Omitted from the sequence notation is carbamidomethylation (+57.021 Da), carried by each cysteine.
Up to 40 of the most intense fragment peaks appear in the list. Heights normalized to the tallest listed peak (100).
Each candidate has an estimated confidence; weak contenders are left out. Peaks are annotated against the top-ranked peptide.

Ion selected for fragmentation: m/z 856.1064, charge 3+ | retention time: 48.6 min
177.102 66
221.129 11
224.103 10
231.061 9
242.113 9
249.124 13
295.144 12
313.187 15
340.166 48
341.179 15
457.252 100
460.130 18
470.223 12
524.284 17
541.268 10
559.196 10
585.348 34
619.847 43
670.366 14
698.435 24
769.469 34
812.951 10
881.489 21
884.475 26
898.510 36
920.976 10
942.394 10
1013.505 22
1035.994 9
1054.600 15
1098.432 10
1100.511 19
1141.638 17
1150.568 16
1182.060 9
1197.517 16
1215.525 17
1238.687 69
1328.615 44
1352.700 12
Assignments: 224.103 = int(PSG-H2O) | 231.061 = b2 | 242.113 = int(PSG) | 457.252 = y4 | 460.130 = b5 | 470.223 = int(PSGVE) | 559.196 = b6 | 585.348 = y5 | 619.847 = y12^2+ | 698.435 = y6 | 769.469 = y7 | 812.951 = y16^2+ | 881.489 = y17^2+ | 898.510 = y8 | 942.394 = b9 | 1054.600 = y10 | 1141.638 = y11 | 1197.517 = b12-H2O | 1215.525 = b12 | 1238.687 = y12 | 1328.615 = b13
Best match: DDGGDVFVHSSVLPSGVEALKPGQR
How sure: 99%
Theoretical neutral mass: 2565.2823 Da | Precursor error: +5.9 ppm | Intensity explained: 61% | Bond coverage: 14 of 24 | Residues whose order the peaks leave open: G3-D5, F7-V8, S10-V12, G16-V17, P22-R25

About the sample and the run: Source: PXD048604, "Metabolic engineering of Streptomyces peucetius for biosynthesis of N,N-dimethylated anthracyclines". Derived from Streptomyces peucetius subsp. caesius. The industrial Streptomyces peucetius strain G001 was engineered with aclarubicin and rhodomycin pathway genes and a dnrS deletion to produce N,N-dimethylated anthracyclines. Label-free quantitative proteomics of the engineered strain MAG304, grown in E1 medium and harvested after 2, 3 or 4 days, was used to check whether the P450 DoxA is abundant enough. Digest: trypsin. Instrument = Q Exactive HF; fragmentation = HCD.